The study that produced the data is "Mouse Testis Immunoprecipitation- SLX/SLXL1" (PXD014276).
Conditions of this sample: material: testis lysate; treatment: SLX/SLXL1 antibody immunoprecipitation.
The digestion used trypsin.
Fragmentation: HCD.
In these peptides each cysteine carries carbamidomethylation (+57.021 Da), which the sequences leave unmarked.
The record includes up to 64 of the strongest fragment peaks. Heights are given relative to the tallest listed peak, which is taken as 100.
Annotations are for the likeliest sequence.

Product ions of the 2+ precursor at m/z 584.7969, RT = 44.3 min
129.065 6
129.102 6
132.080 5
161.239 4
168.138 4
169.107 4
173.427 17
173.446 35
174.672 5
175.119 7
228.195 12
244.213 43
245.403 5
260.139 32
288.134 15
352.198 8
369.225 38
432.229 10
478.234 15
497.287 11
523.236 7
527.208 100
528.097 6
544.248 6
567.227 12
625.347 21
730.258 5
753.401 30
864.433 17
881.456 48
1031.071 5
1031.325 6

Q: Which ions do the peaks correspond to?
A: [(175.119, "y1"), (369.225, "y3"), (497.287, "y4"), (625.347, "y5"), (753.401, "y6"), (881.456, "y7"), (288.134, "b2"), (544.248, "b4"), (352.198, "y3-NH3"), (864.433, "y7-NH3"), (260.139, "a2")]

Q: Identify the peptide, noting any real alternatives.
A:
* TWQQQQPPR (confidence 0.99)

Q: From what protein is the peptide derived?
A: Coiled-coil domain containing 185 (Ccdc185, Q3V118), residues 115 to 123.

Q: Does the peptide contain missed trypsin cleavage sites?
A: The peptide contains none.

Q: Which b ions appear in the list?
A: b2 and b4.

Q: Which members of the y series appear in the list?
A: y1, y3, y4, y5, y6 and y7.